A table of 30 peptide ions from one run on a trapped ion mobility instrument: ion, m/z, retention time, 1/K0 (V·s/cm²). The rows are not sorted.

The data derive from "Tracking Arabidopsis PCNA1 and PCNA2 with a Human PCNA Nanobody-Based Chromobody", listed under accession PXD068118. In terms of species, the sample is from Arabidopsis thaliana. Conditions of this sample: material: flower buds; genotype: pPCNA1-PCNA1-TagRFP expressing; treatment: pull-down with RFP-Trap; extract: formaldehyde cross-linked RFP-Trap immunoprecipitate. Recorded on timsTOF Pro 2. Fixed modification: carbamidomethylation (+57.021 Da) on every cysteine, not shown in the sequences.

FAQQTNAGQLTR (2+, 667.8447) RT 16.0 min; 1/K0 = 0.932
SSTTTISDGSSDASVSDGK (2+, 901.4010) RT 13.8 min; 1/K0 = 1.095
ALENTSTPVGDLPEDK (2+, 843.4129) RT 31.7 min; 1/K0 = 1.062
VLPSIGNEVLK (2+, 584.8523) RT 48.0 min; 1/K0 = 0.885
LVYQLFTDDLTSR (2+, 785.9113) RT 66.1 min; 1/K0 = 1.026
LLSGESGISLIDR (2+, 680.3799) RT 51.0 min; 1/K0 = 0.960
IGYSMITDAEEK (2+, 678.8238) RT 35.8 min; 1/K0 = 1.001
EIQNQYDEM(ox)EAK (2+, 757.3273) RT 13.2 min; 1/K0 = 0.996
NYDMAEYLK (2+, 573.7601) RT 39.8 min; 1/K0 = 0.899
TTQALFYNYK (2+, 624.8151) RT 36.0 min; 1/K0 = 0.919
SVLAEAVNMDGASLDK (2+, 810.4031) RT 49.4 min; 1/K0 = 1.038
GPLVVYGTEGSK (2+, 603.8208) RT 27.2 min; 1/K0 = 0.899
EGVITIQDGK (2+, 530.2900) RT 23.7 min; 1/K0 = 0.826
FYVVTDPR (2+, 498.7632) RT 30.4 min; 1/K0 = 0.843
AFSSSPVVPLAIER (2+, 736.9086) RT 57.5 min; 1/K0 = 0.996
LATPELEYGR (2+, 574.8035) RT 32.5 min; 1/K0 = 0.879
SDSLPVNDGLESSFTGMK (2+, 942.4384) RT 54.6 min; 1/K0 = 1.116
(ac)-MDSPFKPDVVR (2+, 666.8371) RT 46.9 min; 1/K0 = 0.946
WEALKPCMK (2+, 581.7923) RT 25.6 min; 1/K0 = 0.913
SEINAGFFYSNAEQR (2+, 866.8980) RT 46.5 min; 1/K0 = 1.065
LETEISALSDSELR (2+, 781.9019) RT 48.4 min; 1/K0 = 1.015
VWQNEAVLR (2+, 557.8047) RT 29.6 min; 1/K0 = 0.857
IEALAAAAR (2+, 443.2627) RT 21.2 min; 1/K0 = 0.788
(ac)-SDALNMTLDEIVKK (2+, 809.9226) RT 70.8 min; 1/K0 = 1.088
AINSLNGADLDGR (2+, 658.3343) RT 26.9 min; 1/K0 = 0.932
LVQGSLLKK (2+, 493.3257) RT 18.4 min; 1/K0 = 0.869
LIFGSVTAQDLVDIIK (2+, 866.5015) RT 77.7 min; 1/K0 = 1.113
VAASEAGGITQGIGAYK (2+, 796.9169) RT 33.7 min; 1/K0 = 1.021
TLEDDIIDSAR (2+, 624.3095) RT 41.9 min; 1/K0 = 0.954
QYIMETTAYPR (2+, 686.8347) RT 31.5 min; 1/K0 = 0.974